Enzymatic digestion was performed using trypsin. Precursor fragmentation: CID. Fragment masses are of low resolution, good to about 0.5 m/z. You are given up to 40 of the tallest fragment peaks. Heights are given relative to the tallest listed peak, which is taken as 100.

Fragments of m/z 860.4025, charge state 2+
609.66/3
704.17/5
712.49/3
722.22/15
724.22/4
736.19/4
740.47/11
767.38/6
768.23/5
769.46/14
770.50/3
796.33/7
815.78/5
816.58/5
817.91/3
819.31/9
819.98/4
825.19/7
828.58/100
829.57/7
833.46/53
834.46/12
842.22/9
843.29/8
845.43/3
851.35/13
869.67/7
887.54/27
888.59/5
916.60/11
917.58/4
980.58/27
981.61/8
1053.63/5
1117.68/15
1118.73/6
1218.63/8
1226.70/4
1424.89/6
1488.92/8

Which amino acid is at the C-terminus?
Arginine, i.e. R.

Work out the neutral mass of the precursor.
1718.790 Da; that is (m/z − 1.00728) times 2.

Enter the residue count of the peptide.
Residue count: 15.

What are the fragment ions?
712.49 is a7, 740.47 is b7, 767.38 is y13²⁺, 833.46 is y7, 834.46 is y7 13C, 851.35 is prec-H2O²⁺, 887.54 is b8, 888.59 is b8 13C, 980.58 is y8, 981.61 is y8 13C, 1117.68 is y9, 1118.73 is y9 13C, 1218.63 is y10, 1226.70 is b11, 1488.92 is b13

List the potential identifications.
1) SVSDLTHFPEIM(+15.99)DGR: very strong

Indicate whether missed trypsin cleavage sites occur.
No.